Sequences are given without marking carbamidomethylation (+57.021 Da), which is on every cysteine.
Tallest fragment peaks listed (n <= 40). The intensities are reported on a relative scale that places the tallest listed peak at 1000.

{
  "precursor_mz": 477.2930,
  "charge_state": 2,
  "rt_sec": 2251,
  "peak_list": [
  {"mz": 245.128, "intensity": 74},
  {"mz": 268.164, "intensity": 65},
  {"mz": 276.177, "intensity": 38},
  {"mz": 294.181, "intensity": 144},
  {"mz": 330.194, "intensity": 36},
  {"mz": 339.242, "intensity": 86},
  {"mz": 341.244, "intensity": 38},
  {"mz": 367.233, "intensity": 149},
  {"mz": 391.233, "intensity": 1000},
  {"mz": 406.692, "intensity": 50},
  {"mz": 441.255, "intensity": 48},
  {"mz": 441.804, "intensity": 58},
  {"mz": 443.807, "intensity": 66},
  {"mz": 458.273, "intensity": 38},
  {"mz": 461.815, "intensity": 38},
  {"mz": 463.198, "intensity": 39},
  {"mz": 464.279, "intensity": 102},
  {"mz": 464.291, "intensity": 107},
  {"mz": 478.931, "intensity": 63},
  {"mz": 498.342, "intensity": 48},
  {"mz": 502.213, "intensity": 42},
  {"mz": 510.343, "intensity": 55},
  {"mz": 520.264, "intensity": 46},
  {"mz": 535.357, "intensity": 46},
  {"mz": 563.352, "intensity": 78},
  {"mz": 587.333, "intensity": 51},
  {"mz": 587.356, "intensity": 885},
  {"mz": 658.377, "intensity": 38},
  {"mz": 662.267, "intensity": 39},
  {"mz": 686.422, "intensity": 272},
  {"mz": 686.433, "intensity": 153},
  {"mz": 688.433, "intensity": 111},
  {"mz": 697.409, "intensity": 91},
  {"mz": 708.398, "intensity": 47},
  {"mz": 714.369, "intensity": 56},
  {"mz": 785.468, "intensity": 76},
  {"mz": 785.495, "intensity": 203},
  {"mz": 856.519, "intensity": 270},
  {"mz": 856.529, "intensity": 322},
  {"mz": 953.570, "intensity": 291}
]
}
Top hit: PAVVPVPFK
Estimated confidence: 99%
Modifications: none
Calculated monoisotopic mass: 952.5746 Da
Precursor error: -3.3 ppm
Intensity explained: 61%
Cleavages seen: 7 of 8
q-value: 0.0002
Protein: non-reducing end alpha-L-arabinofuranosidase (abfA, A0A0H3C6Q9)
Protein positions: 484-492
Taxon: Caulobacter vibrioides
Marked peaks:
- 391.233: y3
- 587.356: y5
- 856.529: y8
- 686.422: y6
- 785.495: y7
- 367.233: b4
- 294.181: y2
- 464.291: b5
- 563.352: b6
- 245.128: internal PF
- 268.164: b3
- 535.357: a6

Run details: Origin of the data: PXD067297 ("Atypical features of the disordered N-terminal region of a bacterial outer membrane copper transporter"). Taxonomy: Caulobacter vibrioides NA1000. Protein cleavage by trypsin. The instrument was timsTOF Pro.